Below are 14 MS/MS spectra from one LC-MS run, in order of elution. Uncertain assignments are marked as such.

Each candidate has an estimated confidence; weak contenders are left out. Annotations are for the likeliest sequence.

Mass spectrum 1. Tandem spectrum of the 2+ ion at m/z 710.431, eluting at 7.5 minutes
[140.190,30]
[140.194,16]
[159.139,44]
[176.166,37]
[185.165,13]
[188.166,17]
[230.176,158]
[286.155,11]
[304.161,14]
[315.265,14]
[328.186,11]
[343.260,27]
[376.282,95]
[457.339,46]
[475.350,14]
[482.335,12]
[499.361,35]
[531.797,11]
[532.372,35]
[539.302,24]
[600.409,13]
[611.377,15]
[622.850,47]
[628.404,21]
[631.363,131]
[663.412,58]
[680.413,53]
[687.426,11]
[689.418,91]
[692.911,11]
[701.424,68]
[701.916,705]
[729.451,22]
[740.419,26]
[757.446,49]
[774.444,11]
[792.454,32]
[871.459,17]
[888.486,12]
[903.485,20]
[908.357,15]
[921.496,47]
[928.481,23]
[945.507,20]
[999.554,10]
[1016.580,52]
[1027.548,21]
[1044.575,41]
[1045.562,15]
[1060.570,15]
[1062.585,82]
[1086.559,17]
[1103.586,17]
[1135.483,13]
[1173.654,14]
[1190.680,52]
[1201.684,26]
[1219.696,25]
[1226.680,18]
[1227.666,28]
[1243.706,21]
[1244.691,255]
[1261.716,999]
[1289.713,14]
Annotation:
| m/z | ion |
|---|---|
| 376.282 | y1 |
| 475.350 | y2 |
| 532.372 | y3 |
| 663.412 | y4 |
| 792.454 | y5 |
| 921.496 | y6 |
| 539.302 | y7++ |
| 343.260 | b1 |
| 499.361 | b2 |
| 628.404 | b3 |
| 757.446 | b4 |
| 888.486 | b5 |
| 945.507 | b6 |
| 1044.575 | b7 |
| 457.339 | y2-H2O |
| 774.444 | y5-H2O |
| 903.485 | y6-H2O |
| 1060.570 | y7-NH3 |
| 482.335 | b2-NH3 |
| 611.377 | b3-NH3 |
| 740.419 | b4-NH3 |
| 871.459 | b5-NH3 |
| 928.481 | b6-NH3 |
| 1027.548 | b7-NH3 |
| 315.265 | a1 |
| 600.409 | a3 |
| 729.451 | a4 |
| 1016.580 | a7 |
| 701.424 | prec-H2O++ |
| 701.916 | prec-NH3++ |
Plausible peptides: {"[+229.1629]-LREEMGVK[+229.1629]": "99%"}
Chemical formula: C56[13C]8H112N14[15N]2O17S; Monoisotopic mass: 1418.8321 Da; Species: Escherichia coli; Order not shown by the fragments: none

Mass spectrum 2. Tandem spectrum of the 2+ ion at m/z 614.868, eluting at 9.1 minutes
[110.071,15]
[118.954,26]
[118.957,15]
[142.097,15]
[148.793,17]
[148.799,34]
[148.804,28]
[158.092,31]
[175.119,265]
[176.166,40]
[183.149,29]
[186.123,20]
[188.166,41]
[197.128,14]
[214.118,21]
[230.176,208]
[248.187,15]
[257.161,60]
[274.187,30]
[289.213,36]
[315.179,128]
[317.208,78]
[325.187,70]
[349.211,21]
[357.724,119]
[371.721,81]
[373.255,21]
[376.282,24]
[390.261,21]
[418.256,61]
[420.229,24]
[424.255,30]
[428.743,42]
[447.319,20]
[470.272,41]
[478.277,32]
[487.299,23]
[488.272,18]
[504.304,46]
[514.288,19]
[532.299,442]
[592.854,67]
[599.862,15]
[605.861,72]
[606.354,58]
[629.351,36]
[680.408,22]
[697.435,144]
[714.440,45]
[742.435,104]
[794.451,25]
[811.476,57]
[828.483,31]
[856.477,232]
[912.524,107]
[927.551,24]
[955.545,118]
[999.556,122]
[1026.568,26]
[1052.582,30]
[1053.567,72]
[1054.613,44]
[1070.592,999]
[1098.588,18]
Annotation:
| m/z | ion |
|---|---|
| 175.119 | y1 |
| 274.187 | y2 |
| 373.255 | y3 |
| 487.299 | y4 |
| 697.435 | y6 |
| 811.476 | y7 |
| 912.524 | y8 |
| 317.208 | b1 |
| 418.256 | b2 |
| 532.299 | b3 |
| 629.351 | b4 |
| 742.435 | b5 |
| 856.477 | b6 |
| 955.545 | b7 |
| 1054.613 | b8 |
| 158.092 | y1-NH3 |
| 257.161 | y2-NH3 |
| 470.272 | y4-NH3 |
| 680.408 | y6-NH3 |
| 794.451 | y7-NH3 |
| 514.288 | b3-H2O |
| 390.261 | a2 |
| 504.304 | a3 |
| 714.440 | a5 |
| 828.483 | a6 |
| 927.551 | a7 |
| 605.861 | prec-H2O++ |
| 606.354 | prec-NH3++ |
| 186.123 | internal-NV-CO |
| 214.118 | internal-NV |
| 325.187 | internal-NPI |
| 424.255 | internal-PINV |
Plausible peptides: {"[+229.1629]-STNPINVVR": "99%"}
Chemical formula: C50[13C]4H94N15[15N]O16; Monoisotopic mass: 1227.7138 Da; Species: Escherichia coli; Order not shown by the fragments: none

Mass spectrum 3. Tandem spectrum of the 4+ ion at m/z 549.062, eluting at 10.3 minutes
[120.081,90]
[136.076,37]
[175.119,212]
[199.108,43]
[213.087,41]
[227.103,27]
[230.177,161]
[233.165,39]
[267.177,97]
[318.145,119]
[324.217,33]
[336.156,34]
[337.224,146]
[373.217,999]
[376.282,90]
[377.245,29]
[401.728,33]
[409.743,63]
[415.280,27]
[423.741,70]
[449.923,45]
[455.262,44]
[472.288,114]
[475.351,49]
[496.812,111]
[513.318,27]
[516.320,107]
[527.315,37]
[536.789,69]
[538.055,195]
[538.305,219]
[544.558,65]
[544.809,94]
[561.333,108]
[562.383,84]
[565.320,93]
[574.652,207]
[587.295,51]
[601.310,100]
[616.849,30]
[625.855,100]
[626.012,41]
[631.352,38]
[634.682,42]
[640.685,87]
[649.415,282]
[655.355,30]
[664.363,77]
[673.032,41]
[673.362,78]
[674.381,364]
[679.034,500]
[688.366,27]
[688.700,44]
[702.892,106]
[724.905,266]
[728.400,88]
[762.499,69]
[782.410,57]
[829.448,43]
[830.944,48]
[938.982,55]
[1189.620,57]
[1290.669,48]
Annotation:
| m/z | ion |
|---|---|
| 175.119 | y1 |
| 472.288 | y4 |
| 415.280 | y5++ |
| 496.812 | y6++ |
| 561.333 | y7++ |
| 625.855 | y8++ |
| 674.381 | y9++ |
| 449.923 | y9+++ |
| 724.905 | y10++ |
| 782.410 | y11++ |
| 830.944 | y12++ |
| 377.245 | b1 |
| 267.177 | b2++ |
| 373.217 | b4++ |
| 423.741 | b5++ |
| 536.789 | b7++ |
| 601.310 | b8++ |
| 574.652 | b10+++ |
| 640.685 | b12+++ |
| 455.262 | y4-NH3 |
| 616.849 | y8-H2O++ |
| 516.320 | b2-NH3 |
| 728.400 | b4-NH3 |
| 829.448 | b5-NH3 |
| 544.558 | prec-H2O++++ |
| 544.809 | prec-NH3++++ |
| 199.108 | internal-TP |
| 213.087 | internal-PD |
| 227.103 | internal-PE |
| 120.081 | immonium F |
| 136.076 | immonium Y |
Plausible peptides: {"[+229.1629]-FRPDTPEEYK[+229.1629]PTVR": "99%"}
Chemical formula: C94[13C]8H159N23[15N]2O28; Monoisotopic mass: 2192.1995 Da; Species: Escherichia coli; Order not shown by the fragments: P11-T12

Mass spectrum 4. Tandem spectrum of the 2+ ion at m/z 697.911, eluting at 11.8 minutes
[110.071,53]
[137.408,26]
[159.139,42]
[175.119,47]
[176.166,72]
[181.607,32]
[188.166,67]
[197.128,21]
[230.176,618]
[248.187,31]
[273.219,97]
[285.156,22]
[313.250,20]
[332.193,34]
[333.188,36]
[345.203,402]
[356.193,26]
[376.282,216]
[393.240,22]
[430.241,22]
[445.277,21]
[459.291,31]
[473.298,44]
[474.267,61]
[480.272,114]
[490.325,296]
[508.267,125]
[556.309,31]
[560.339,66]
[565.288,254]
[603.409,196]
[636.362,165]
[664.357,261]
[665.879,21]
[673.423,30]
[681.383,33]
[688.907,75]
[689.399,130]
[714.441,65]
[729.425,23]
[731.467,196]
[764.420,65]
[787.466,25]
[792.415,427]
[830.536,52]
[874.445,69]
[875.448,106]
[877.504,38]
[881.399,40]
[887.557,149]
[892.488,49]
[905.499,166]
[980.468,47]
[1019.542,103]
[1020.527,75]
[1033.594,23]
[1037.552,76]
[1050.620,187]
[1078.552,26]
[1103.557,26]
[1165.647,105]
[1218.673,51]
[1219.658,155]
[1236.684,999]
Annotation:
| m/z | ion |
|---|---|
| 376.282 | y1 |
| 490.325 | y2 |
| 603.409 | y3 |
| 731.467 | y4 |
| 830.536 | y5 |
| 887.557 | y6 |
| 1050.620 | y7 |
| 345.203 | b1 |
| 508.267 | b2 |
| 565.288 | b3 |
| 664.357 | b4 |
| 792.415 | b5 |
| 905.499 | b6 |
| 1019.542 | b7 |
| 473.298 | y2-NH3 |
| 714.441 | y4-NH3 |
| 1033.594 | y7-NH3 |
| 480.272 | a2 |
| 636.362 | a4 |
| 764.420 | a5 |
| 877.504 | a6 |
| 688.907 | prec-H2O++ |
| 689.399 | prec-NH3++ |
| 285.156 | internal-GVQ |
Plausible peptides: {"[+229.1629]-DYGVQINK[+229.1629]": "99%"}
Chemical formula: C57[13C]8H105N13[15N]2O18; Monoisotopic mass: 1393.7971 Da; Species: Escherichia coli; Order not shown by the fragments: none

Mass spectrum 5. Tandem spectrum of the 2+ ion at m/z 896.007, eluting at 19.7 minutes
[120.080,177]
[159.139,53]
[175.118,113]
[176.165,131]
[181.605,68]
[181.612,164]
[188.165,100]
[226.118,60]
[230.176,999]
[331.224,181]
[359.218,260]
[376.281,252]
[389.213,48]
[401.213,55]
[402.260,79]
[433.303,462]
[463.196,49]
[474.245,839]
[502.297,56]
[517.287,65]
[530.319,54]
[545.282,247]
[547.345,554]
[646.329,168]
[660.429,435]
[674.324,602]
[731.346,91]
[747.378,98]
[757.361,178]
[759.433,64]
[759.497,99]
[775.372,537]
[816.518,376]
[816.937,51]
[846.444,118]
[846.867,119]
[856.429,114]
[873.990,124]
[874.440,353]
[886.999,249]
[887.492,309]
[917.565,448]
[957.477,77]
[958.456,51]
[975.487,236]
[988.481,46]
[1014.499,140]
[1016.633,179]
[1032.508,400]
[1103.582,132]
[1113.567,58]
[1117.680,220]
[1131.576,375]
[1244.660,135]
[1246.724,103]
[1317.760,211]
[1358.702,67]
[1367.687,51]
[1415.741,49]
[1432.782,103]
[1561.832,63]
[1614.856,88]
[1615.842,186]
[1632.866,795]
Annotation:
| m/z | ion |
|---|---|
| 376.281 | y1 |
| 433.303 | y2 |
| 547.345 | y3 |
| 660.429 | y4 |
| 759.497 | y5 |
| 816.518 | y6 |
| 917.565 | y7 |
| 1016.633 | y8 |
| 1117.680 | y9 |
| 1246.724 | y10 |
| 1317.760 | y11 |
| 1432.782 | y12 |
| 359.218 | b1 |
| 474.245 | b2 |
| 545.282 | b3 |
| 674.324 | b4 |
| 775.372 | b5 |
| 874.440 | b6 |
| 975.487 | b7 |
| 1032.508 | b8 |
| 1131.576 | b9 |
| 1244.660 | b10 |
| 1358.702 | b11 |
| 1415.741 | b12 |
| 530.319 | y3-NH3 |
| 757.361 | b5-H2O |
| 856.429 | b6-H2O |
| 957.477 | b7-H2O |
| 1014.499 | b8-H2O |
| 1113.567 | b9-H2O |
| 331.224 | a1 |
| 517.287 | a3 |
| 646.329 | a4 |
| 747.378 | a5 |
| 846.444 | a6 |
| 1103.582 | a9 |
| 886.999 | prec-H2O++ |
| 887.492 | prec-NH3++ |
Plausible peptides: {"[+229.1629]-EDAETVTGVINGK[+229.1629]": "99%"}
Chemical formula: C71[13C]8H133N17[15N]2O27; Monoisotopic mass: 1789.9827 Da; Species: Escherichia coli; Order not shown by the fragments: none

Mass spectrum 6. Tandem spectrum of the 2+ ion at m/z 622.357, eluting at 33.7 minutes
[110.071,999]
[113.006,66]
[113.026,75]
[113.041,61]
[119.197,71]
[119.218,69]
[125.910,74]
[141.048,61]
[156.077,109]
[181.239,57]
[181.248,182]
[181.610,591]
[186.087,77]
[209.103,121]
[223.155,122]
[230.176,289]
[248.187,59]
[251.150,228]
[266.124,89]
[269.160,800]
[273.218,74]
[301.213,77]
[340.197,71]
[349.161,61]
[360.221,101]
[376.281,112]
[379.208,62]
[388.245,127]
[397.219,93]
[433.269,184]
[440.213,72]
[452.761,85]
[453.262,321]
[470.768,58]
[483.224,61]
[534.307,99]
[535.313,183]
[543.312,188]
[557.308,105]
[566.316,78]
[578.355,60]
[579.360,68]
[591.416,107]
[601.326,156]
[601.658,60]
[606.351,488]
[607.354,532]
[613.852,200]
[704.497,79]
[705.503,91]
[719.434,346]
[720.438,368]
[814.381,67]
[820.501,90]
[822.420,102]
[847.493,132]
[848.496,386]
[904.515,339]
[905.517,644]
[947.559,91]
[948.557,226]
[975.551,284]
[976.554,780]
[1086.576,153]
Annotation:
| m/z | ion |
|---|---|
| 269.160 | y2 |
| 340.197 | y3 |
| 397.219 | y4 |
| 301.213 | b1 |
| 388.245 | b2 |
| 535.313 | b3 |
| 606.351 | b4 |
| 719.434 | b5 |
| 847.493 | b6 |
| 904.515 | b7 |
| 975.551 | b8 |
| 251.150 | y2-H2O |
| 273.218 | a1 |
| 578.355 | a4 |
| 947.559 | a8 |
| 613.852 | prec-NH3++ |
| 266.124 | internal-GAH |
| 110.071 | immonium H |
Plausible peptides: {"[+229.1629]-ASFALQGAHL": "99%"}
Chemical formula: C54[13C]4H91N14[15N]O15; Monoisotopic mass: 1242.6924 Da; Species: Escherichia coli; Order not shown by the fragments: H9-L10

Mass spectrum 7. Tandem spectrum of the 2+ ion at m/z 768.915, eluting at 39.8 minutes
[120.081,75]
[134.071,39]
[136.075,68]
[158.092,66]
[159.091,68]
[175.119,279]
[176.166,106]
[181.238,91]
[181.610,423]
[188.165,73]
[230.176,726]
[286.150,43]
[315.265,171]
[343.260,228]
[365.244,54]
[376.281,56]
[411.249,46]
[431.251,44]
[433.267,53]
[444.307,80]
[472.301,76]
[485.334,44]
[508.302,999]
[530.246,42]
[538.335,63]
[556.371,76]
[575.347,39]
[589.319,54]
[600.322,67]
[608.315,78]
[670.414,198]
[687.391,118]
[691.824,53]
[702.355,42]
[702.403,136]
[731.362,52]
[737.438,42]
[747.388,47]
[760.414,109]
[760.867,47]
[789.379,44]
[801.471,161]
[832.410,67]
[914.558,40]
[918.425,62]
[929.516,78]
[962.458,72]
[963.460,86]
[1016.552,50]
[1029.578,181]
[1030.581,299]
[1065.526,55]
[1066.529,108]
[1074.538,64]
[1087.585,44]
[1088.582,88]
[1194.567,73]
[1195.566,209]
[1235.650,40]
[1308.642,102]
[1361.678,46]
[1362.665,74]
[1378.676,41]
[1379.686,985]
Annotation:
| m/z | ion |
|---|---|
| 175.119 | y1 |
| 608.315 | y5 |
| 1065.526 | y9 |
| 1194.567 | y10 |
| 343.260 | b1 |
| 472.301 | b2 |
| 687.391 | b4 |
| 929.516 | b6 |
| 1016.552 | b7 |
| 1087.585 | b8 |
| 158.092 | y1-NH3 |
| 286.150 | y2-NH3 |
| 315.265 | a1 |
| 444.307 | a2 |
| 760.414 | prec-NH3++ |
| 120.081 | immonium F |
Plausible peptides: {"[+229.1629]-IESQIESAFQR": "99%"}
Chemical formula: C64[13C]4H110N17[15N]O22; Monoisotopic mass: 1535.8147 Da; Species: Escherichia coli; Order not shown by the fragments: S3-Q4, I5-E6, F9-Q10

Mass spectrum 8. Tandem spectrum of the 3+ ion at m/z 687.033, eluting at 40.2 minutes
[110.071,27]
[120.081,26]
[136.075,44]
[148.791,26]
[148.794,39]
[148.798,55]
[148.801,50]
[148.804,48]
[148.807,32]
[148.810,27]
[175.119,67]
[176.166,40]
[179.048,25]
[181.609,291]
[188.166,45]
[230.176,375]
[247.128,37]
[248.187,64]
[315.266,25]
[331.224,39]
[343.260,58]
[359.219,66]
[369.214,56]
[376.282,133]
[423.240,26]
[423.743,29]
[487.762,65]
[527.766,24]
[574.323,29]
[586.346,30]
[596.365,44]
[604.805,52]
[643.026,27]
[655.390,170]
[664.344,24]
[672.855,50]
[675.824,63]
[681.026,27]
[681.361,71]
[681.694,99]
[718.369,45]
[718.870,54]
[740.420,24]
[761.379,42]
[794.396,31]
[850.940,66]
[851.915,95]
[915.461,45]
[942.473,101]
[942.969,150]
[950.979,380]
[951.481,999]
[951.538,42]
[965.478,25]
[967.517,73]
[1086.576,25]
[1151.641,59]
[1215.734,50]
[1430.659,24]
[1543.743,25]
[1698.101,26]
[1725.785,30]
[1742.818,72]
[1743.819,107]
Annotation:
| m/z | ion |
|---|---|
| 376.282 | y1 |
| 596.365 | y3 |
| 487.762 | y6++ |
| 672.855 | y9++ |
| 794.396 | y11++ |
| 850.940 | y12++ |
| 359.219 | b1 |
| 586.346 | b3 |
| 664.344 | y9-NH3++ |
| 331.224 | a1 |
| 681.026 | prec-H2O+++ |
| 681.361 | prec-NH3+++ |
| 136.075 | immonium Y |
| 681.694 | prec-NH3+++ M+1 |
Plausible peptides: {"[+229.1629]-ELNEQLEENLGYK[+229.1629] with a sodium ion in place of a proton (+21.982 Da); the site is not settled": "40%"}

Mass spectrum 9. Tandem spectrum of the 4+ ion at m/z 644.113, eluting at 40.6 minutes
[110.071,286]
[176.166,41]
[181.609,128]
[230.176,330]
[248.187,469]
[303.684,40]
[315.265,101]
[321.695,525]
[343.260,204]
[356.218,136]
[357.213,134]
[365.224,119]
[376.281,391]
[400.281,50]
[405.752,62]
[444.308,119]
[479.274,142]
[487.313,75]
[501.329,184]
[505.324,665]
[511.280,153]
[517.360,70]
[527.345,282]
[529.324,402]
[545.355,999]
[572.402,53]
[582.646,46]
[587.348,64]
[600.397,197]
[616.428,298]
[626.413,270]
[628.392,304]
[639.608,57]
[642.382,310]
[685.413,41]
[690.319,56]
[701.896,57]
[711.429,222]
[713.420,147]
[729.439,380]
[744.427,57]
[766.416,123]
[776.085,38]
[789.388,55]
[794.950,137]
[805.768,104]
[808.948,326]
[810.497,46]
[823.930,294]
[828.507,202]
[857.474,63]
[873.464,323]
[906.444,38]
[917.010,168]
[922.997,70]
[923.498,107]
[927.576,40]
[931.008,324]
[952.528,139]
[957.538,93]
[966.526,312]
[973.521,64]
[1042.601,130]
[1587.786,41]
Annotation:
| m/z | ion |
|---|---|
| 376.281 | y1 |
| 505.324 | y2 |
| 642.382 | y3 |
| 321.695 | y3++ |
| 713.420 | y4 |
| 357.213 | y4++ |
| 957.538 | y6 |
| 479.274 | y6++ |
| 343.260 | b1 |
| 487.313 | y2-H2O |
| 315.265 | a1 |
| 110.071 | immonium H |
Plausible peptides: {"[+229.1629]-ILIGEVTVVDESEPFAHEK[+229.1629] with an M+3 precursor": "85%"}
Chemical formula: C111[13C]8H190N24[15N]2O36; Monoisotopic mass: 2569.4045 Da; Species: Escherichia coli; Order not shown by the fragments: L2-E13, P14-F15

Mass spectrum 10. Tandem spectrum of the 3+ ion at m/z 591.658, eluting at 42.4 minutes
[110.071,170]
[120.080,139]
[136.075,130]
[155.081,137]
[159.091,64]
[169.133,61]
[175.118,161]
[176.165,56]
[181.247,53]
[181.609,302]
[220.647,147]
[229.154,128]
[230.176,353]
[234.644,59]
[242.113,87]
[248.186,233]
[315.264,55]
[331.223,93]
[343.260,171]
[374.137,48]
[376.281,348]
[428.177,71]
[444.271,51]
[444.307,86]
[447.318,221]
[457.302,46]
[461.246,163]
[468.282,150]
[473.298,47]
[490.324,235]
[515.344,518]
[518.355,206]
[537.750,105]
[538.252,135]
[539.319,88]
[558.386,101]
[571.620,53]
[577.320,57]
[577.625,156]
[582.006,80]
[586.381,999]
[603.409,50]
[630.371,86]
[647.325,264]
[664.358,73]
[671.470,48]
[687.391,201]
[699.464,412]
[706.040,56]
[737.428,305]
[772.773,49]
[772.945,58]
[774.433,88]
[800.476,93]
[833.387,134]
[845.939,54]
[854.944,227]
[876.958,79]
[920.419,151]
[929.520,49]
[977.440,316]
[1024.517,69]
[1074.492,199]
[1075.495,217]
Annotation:
| m/z | ion |
|---|---|
| 175.118 | y1 |
| 461.246 | y4 |
| 647.325 | y5 |
| 833.387 | y7 |
| 920.419 | y8 |
| 977.440 | y9 |
| 1074.492 | y10 |
| 537.750 | y10++ |
| 515.344 | b3 |
| 586.381 | b4 |
| 699.464 | b5 |
| 242.113 | internal-PGS |
| 428.177 | internal-PGSGE |
| 159.091 | immonium W |
| 538.252 | y10++ M+1 |
| 1075.495 | y10 M+1 |
Plausible peptides: {"[+229.1629]-ITAALPGSGEWGTQR": "99%"}
Chemical formula: C75[13C]4H126N21[15N]O24; Monoisotopic mass: 1771.9420 Da; Species: Escherichia coli; Order not shown by the fragments: I1-A3, G9-E10, G12-Q14

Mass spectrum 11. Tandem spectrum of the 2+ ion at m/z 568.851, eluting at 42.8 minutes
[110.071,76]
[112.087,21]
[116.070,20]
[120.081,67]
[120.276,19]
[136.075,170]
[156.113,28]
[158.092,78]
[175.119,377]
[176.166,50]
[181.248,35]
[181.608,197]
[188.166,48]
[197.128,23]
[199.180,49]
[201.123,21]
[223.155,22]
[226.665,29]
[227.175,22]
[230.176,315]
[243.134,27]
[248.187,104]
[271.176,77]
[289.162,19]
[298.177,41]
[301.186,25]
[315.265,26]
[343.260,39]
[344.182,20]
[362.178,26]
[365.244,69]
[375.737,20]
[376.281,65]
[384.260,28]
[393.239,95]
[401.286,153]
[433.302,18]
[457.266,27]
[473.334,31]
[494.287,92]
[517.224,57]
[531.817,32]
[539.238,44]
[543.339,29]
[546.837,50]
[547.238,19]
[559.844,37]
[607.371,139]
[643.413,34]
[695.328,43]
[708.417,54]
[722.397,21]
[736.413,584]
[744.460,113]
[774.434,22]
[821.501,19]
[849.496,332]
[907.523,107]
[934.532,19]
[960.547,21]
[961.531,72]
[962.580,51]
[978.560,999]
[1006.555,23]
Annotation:
| m/z | ion |
|---|---|
| 175.119 | y1 |
| 401.286 | y3 |
| 643.413 | y5 |
| 744.460 | y6 |
| 393.239 | b1 |
| 494.287 | b2 |
| 607.371 | b3 |
| 736.413 | b4 |
| 849.496 | b5 |
| 962.580 | b6 |
| 158.092 | y1-NH3 |
| 271.176 | y2-NH3 |
| 384.260 | y3-NH3 |
| 365.244 | a1 |
| 708.417 | a4 |
| 821.501 | a5 |
| 559.844 | prec-H2O++ |
| 199.180 | internal-LL-CO |
| 227.175 | internal-LL |
| 243.134 | internal-LE |
| 344.182 | internal-TLE |
| 457.266 | internal-TLEL |
| 112.087 | immonium R-NH3 |
| 136.075 | immonium Y |
Plausible peptides: {"[+229.1629]-YTLELLR": "98%"}
Chemical formula: C50[13C]4H90N11[15N]O14; Monoisotopic mass: 1135.6804 Da; Species: Escherichia coli; Order not shown by the fragments: none

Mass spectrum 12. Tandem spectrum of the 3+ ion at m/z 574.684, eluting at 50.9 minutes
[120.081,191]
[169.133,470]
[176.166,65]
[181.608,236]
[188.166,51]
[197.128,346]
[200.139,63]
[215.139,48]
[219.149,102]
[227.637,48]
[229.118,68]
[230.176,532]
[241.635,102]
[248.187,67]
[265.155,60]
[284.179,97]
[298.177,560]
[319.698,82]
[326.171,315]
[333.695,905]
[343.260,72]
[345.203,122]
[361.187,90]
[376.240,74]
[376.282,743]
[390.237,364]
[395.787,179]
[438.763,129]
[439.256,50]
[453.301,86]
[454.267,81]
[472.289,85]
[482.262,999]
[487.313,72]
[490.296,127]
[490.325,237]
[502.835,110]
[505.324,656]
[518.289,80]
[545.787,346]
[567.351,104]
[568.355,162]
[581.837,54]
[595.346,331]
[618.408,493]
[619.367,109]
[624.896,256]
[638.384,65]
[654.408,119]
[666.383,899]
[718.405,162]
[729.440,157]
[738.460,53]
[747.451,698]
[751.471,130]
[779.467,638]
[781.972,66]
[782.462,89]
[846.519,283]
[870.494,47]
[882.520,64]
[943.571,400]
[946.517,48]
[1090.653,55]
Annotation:
| m/z | ion |
|---|---|
| 376.282 | y1 |
| 505.324 | y2 |
| 618.408 | y3 |
| 747.451 | y4 |
| 846.519 | y5 |
| 943.571 | y6 |
| 472.289 | y6++ |
| 345.203 | b1 |
| 482.262 | b2 |
| 241.635 | b2++ |
| 595.346 | b3 |
| 298.177 | b3++ |
| 666.383 | b4 |
| 333.695 | b4++ |
| 779.467 | b5 |
| 390.237 | b5++ |
| 438.763 | b6++ |
| 487.313 | y2-H2O |
| 729.440 | y4-H2O |
| 454.267 | a2 |
| 567.351 | a3 |
| 638.384 | a4 |
| 751.471 | a5 |
| 169.133 | internal-PV-CO |
| 197.128 | internal-PV |
| 229.118 | internal-VE |
| 439.256 | internal-LPVE |
Plausible peptides: {"[+229.1629]-DHIALPVEIEK[+229.1629]": "99%"}
Chemical formula: C73[13C]8H134N16[15N]2O22; Monoisotopic mass: 1721.0129 Da; Species: Escherichia coli; Order not shown by the fragments: none

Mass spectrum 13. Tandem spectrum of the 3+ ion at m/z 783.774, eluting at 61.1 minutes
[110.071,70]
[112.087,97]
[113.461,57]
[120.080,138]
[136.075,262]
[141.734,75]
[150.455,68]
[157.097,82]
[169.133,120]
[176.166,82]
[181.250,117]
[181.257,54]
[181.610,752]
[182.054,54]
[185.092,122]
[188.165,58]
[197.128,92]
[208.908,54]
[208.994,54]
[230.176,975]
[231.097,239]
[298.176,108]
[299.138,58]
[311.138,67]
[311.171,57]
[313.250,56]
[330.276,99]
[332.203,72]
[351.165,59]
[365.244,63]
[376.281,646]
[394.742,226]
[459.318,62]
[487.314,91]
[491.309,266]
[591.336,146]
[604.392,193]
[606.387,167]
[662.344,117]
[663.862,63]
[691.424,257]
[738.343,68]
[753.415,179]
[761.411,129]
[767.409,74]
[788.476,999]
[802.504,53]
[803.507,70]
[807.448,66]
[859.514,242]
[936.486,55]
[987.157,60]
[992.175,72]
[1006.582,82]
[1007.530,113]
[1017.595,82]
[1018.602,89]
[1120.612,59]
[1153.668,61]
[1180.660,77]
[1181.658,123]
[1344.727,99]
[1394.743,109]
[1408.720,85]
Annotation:
| m/z | ion |
|---|---|
| 376.281 | y1 |
| 491.309 | y2 |
| 604.392 | y3 |
| 691.424 | y4 |
| 788.476 | y5 |
| 394.742 | y5++ |
| 859.514 | y6 |
| 1006.582 | y7 |
| 606.387 | b3 |
| 802.504 | b5 |
| 1017.595 | b8 |
| 1180.660 | b9 |
| 663.862 | b10-NH3++ |
| 298.176 | internal-PVT |
| 120.080 | immonium F |
| 136.075 | immonium Y |
| 1018.602 | b8 M+1 |
Plausible peptides: {"FTK[+229.1629]PVTGGYYFAPSLDK[+229.1629]": "99%"}
Chemical formula: C107[13C]8H171N21[15N]2O29; Monoisotopic mass: 2348.2822 Da; Order not shown by the fragments: F1-K3, P4-V5, T6-G8

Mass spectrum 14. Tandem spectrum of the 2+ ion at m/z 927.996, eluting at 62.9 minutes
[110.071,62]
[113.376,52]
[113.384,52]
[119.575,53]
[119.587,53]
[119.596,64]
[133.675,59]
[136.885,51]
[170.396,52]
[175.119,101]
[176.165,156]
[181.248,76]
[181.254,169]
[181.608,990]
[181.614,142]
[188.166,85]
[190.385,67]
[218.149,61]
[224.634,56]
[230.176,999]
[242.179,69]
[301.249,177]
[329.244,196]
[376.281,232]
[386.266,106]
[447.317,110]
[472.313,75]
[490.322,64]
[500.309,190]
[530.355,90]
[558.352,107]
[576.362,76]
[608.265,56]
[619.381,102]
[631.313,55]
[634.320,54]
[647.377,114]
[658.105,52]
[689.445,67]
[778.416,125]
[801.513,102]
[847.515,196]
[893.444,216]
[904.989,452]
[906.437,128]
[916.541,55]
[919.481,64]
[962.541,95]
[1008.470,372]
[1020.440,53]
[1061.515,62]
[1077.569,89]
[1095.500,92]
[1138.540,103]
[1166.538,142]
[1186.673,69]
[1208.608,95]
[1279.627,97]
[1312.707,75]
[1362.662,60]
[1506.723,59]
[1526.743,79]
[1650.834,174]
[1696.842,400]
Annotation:
| m/z | ion |
|---|---|
| 376.281 | y1 |
| 447.317 | y2 |
| 576.362 | y3 |
| 689.445 | y4 |
| 847.515 | y6 |
| 962.541 | y7 |
| 1077.569 | y8 |
| 1208.608 | y9 |
| 1526.743 | y12 |
| 329.244 | b1 |
| 386.266 | b2 |
| 500.309 | b3 |
| 647.377 | b4 |
| 778.416 | b5 |
| 893.444 | b6 |
| 1008.470 | b7 |
| 1095.500 | b8 |
| 1166.538 | b9 |
| 1279.627 | b10 |
| 558.352 | y3-H2O |
| 301.249 | a1 |
| 472.313 | a3 |
| 619.381 | a4 |
| 1138.540 | a9 |
| 919.481 | prec-NH3++ |
Plausible peptides: {"[+229.1629]-VGNFMDDSAIT[+27.9949]AK[+229.1629]": "90%"}
Chemical formula: C75[13C]8H133N17[15N]2O26S; Monoisotopic mass: 1853.9599 Da; Species: Escherichia coli; Order not shown by the fragments: none

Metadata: The biological source of the sample is Escherichia coli. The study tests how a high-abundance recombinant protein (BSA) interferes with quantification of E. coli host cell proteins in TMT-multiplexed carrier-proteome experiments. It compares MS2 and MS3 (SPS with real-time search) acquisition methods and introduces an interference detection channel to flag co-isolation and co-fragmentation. Proteins were subjected to digestion with trypsin. Fragment spectra were generated by HCD and measured on Orbitrap Fusion.